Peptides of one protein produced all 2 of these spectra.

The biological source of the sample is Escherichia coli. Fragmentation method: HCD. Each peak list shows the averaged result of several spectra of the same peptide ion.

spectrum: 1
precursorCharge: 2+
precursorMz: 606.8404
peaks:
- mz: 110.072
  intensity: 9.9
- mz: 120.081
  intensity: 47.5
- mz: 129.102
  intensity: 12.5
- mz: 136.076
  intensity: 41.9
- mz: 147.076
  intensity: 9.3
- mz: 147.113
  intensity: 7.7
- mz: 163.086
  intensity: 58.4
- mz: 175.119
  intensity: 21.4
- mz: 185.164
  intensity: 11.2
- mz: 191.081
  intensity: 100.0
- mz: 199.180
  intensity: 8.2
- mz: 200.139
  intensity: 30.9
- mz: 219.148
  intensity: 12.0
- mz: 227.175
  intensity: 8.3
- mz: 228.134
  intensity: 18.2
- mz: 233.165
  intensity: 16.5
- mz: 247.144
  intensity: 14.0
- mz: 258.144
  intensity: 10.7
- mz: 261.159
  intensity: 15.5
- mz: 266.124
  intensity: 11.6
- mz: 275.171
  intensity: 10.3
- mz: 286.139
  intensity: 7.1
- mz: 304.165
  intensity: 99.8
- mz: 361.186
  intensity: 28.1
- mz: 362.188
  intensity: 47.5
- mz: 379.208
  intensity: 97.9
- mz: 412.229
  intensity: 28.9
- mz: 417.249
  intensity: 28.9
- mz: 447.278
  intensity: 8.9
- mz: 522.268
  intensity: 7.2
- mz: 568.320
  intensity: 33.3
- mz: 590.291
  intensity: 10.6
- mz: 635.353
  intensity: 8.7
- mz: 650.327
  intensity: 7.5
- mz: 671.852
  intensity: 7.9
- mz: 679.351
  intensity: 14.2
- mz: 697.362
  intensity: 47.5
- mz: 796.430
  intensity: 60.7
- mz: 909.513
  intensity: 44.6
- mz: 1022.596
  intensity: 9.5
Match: [Carbamyl]-FLLVEGVHQK
How sure: near certain
Fragment assignments: 110.072: immonium H; 120.081: immonium F; 129.102: y1-H2O; 147.113: y1; 163.086: a1; 191.081: b1; 199.180: LL-CO internal; 227.175: LL internal; 258.144: y2-NH3; 266.124: HQ internal; 275.171: y2; 286.139: VEG internal; 304.165: b2; 412.229: y3; 417.249: b3; 568.320: y5; 679.351: y6-H2O; 697.362: y6; 796.430: y7; 909.513: y8; 1022.596: y9

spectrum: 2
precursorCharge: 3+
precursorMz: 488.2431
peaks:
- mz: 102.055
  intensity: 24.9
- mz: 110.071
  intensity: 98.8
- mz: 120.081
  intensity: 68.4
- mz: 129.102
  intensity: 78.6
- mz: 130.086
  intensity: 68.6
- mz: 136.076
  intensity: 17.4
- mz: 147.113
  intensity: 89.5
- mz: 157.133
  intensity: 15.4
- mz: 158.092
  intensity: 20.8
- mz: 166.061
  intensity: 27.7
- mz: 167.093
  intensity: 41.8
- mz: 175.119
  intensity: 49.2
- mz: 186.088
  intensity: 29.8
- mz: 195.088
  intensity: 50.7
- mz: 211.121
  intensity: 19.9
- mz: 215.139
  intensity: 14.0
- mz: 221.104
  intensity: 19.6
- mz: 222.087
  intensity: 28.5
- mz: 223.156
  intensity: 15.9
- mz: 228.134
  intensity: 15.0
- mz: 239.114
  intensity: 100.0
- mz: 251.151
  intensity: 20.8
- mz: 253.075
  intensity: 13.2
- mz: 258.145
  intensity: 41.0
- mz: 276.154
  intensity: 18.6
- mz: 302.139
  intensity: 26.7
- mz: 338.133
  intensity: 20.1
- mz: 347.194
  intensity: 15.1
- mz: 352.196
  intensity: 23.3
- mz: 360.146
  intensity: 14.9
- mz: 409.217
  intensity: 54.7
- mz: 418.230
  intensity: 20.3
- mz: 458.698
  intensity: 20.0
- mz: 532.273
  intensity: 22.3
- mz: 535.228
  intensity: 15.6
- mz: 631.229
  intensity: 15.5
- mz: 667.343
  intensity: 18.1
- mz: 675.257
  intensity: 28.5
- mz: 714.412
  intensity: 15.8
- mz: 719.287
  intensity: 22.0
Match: THLTEDVINAAEK with a sodium ion in place of a proton (+21.982 Da); the site is not settled
How sure: near certain
Fragment assignments: 102.055: immonium E; 110.071: immonium H; 129.102: y1-H2O; 130.086: y1-NH3; 147.113: y1; 158.092: NA-CO internal; 186.088: NA internal; 211.121: a2; 215.139: LT internal; 221.104: b2-H2O; 223.156: HL-CO internal; 228.134: IN internal; 239.114: b2; 251.151: HL internal; 258.145: y2-H2O; 276.154: y2; 347.194: y3; 352.196: b3; 360.146: b6²⁺; 418.230: y4; 532.273: y5; 719.287: b6

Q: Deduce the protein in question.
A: D-3-phosphoglycerate dehydrogenase (serA, P0A9T0).

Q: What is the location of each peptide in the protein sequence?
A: FLLVEGVHQK (13-22), THLTEDVINAAEK (63-75).

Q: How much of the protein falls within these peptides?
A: Residue count: 23 covered of 410 total (6%).